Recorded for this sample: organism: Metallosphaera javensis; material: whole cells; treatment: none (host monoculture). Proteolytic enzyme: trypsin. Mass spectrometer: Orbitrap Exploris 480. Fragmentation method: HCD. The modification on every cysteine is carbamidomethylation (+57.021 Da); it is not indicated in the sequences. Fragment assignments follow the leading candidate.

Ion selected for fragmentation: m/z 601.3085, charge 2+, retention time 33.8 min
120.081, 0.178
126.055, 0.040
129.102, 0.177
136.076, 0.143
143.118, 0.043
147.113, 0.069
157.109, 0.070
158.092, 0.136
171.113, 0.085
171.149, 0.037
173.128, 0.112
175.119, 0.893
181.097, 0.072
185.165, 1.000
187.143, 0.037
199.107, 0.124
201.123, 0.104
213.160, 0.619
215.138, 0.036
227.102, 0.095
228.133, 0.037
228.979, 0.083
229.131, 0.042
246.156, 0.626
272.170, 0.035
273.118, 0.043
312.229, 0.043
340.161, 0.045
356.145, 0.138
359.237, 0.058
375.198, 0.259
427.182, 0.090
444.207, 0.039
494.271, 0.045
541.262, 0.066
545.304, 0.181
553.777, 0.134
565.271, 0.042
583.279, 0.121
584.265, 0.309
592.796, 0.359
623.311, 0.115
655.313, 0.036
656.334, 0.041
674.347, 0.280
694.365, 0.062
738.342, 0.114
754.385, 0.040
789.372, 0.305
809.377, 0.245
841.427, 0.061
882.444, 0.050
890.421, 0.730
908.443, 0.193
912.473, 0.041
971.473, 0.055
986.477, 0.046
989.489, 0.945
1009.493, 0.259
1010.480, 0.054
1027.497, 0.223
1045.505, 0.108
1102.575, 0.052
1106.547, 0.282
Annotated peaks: 175.119 [y1 +R]; 655.313 [y5]; 754.385 [y6 +V]; 882.444 [y7 +Q]; 1045.505 [y8 +Y]; 694.365 [b5]; 841.427 [b6 +F]; 912.473 [b7 +A]; 1027.497 [b8 +D]; 157.109 [y1-H2O]; 158.092 [y1-NH3]; 273.118 [y2-NH3]; 1009.493 [b8-H2O]; 1010.480 [b8-NH3]; 592.796 [precursor-NH3(2+)]; 120.081 [immonium F]; 136.076 [immonium Y]
Possible peptides: {"RYQVFFADR": "99%"}
Matched intensity: 25%
Bond coverage: 8 of 8
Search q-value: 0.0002
Neutral mass: 1200.602 Da